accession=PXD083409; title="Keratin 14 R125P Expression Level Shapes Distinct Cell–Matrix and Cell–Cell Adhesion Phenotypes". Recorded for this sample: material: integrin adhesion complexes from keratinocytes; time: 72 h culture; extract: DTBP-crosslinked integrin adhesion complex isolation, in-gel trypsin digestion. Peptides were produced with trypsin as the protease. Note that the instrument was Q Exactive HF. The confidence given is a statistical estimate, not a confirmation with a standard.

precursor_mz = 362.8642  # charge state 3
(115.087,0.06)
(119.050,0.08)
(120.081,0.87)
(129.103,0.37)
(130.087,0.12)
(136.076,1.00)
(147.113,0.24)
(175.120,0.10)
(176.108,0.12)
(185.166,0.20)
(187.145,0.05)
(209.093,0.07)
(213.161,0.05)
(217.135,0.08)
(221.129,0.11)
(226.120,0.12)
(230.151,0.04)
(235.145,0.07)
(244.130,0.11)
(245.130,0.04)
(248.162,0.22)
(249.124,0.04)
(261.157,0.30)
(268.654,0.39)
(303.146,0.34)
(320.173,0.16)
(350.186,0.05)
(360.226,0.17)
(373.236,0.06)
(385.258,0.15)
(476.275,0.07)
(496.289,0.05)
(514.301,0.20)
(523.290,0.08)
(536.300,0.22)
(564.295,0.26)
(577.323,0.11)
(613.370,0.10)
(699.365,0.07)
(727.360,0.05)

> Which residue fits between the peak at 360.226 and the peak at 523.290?
Observed 163.064, residue mass 163.063, matched to tyrosine (Y).

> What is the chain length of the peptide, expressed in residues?
8 residues in total.

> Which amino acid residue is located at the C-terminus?
Lysine, K.

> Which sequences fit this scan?
YRPFYVNK, 0.99

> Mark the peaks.
120.081  imm F
129.103  y1-H2O
130.087  y1-NH3
136.076  imm Y
147.113  y1
217.135  int. PF-CO
244.130  y2-NH3
245.130  int. PF
261.157  y2
303.146  b2-NH3
320.173  b2
360.226  y3
523.290  y4
536.300  a4
564.295  b4
699.365  a5
727.360  b5

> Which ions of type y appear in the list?
y1, y2, y3 and y4.

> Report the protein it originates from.
Tripartite motif-containing protein 29 (TRIM29, Q14134), residues 571 to 578.

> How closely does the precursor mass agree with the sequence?
Calculation gives m/z 362.8625, hence an error of +4.6 ppm.